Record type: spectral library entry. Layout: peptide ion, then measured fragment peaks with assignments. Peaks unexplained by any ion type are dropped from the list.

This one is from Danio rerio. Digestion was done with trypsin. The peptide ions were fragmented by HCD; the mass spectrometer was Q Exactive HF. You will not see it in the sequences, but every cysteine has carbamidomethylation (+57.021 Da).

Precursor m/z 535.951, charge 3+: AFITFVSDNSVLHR
> 110.072 Th, 19 <Imm-H>
> 120.081 Th, 100 <Imm-F>
> 175.120 Th, 33 <y1>
> 191.118 Th, 57 <a2>
> 219.113 Th, 37 <b2>
> 312.179 Th, 10 <y2>
> 334.180 Th, 3 <FVS internal>
> 344.198 Th, 12 <FIT-H2O internal>
> 362.206 Th, 4 <FIT internal>
> 425.267 Th, 14 <y3>
> 464.239 Th, 11 <y8²⁺>
> 513.771 Th, 15 <y9²⁺>
> 524.330 Th, 5 <y4>
> 587.307 Th, 11 <y10²⁺>
> 611.370 Th, 7 <y5>
> 637.829 Th, 14 <y11²⁺>
> 725.405 Th, 16 <y6>
> 840.431 Th, 18 <y7>
> 910.437 Th, 8 <y8-NH3>
> 927.468 Th, 71 <y8>
> 1026.533 Th, 31 <y9>
> 1173.606 Th, 8 <y10>
Certainty: 0.99